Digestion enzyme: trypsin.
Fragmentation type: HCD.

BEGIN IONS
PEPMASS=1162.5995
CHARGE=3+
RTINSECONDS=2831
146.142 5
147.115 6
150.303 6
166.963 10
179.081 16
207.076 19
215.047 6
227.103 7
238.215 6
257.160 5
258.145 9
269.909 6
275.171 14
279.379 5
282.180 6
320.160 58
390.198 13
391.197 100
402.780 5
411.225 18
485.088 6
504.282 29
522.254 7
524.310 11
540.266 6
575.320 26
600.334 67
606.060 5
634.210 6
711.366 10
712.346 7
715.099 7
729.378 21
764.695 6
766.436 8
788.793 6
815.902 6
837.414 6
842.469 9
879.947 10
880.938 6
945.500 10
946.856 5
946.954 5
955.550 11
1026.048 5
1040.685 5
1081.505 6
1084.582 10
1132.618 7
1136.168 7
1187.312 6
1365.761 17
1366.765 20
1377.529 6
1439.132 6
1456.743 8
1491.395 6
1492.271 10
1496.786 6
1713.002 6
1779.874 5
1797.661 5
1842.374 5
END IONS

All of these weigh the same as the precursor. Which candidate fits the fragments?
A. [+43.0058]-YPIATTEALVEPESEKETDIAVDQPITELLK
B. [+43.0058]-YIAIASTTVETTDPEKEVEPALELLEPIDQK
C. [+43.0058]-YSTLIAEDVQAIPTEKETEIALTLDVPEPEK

[+43.0058]-YIAIASTTVETTDPEKEVEPALELLEPIDQK (B).

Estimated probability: 99%
Peak identities: 147.115 = y1; 179.081 = a1; 207.076 = b1; 227.103 = internal-PE; 257.160 = y2-H2O; 258.145 = y2-NH3; 275.171 = y2; 282.180 = internal-PAL; 320.160 = b2; 390.198 = y3; 391.197 = b3; 411.225 = internal-EPAL; 504.282 = b4; 524.310 = internal-PALEL; 575.320 = b5; 600.334 = y5; 711.366 = y6-H2O; 712.346 = y6-NH3; 729.378 = y6; 842.469 = y7; 945.500 = b9-H2O; 946.954 = b17++; 955.550 = y8; 1084.582 = y9; 1365.761 = y12; 1366.765 = y12 iso1